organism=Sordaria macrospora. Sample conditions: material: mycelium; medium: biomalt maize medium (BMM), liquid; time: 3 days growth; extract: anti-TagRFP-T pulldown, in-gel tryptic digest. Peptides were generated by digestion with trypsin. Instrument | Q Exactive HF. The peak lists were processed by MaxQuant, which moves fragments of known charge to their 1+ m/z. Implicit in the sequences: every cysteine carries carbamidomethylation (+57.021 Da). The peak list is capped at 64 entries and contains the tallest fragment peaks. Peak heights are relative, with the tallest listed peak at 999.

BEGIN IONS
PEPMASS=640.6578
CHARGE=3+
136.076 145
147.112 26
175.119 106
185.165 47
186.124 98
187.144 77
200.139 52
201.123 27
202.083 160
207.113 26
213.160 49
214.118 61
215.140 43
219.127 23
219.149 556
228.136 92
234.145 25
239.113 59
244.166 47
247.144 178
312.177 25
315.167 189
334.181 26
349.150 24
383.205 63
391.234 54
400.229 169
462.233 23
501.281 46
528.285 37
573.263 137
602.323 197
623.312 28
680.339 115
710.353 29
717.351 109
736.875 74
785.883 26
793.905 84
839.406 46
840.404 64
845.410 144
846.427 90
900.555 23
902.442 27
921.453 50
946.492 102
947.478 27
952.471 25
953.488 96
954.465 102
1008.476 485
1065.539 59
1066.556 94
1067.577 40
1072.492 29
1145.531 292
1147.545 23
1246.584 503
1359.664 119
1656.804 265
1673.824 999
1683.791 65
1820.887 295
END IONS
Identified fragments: 175.119 (y1), 400.229 (y3), 501.281 (y4), 602.323 (y5), 717.351 (y6), 845.410 (y7), 1008.476 (y8), 1145.531 (y9), 573.263 (y9++), 1246.584 (y10), 1359.664 (y11), 680.339 (y11++), 736.875 (y12++), 793.905 (y13++), 1673.824 (y14), 1820.887 (y15), 247.144 (b2), 334.181 (b3), 710.353 (b12++), 383.205 (y3-NH3), 1656.804 (y14-NH3), 902.442 (y15-NH3++), 219.149 (a2), 187.144 (internal LT-CO), 200.139 (internal NL-CO), 202.083 (internal SN), 215.140 (internal LT), 228.136 (internal NL), 239.113 (internal TH), 315.167 (internal SNL), 349.150 (internal FSN), 462.233 (internal FSNL), 136.076 (imm(Y))
Peptide: VFSNLLTHYQDTTPQR
Confidence: confident
Modifications: none
Monoisotopic mass: 1918.9537 Da
Mass error: -1.1 ppm
Explained intensity: 79%
Protein: Dolichyl-diphosphooligosaccharide--protein glycosyltransferase subunit OST2 (SMACR_00392, A0A8S8ZJ81)
Position in protein: 99-114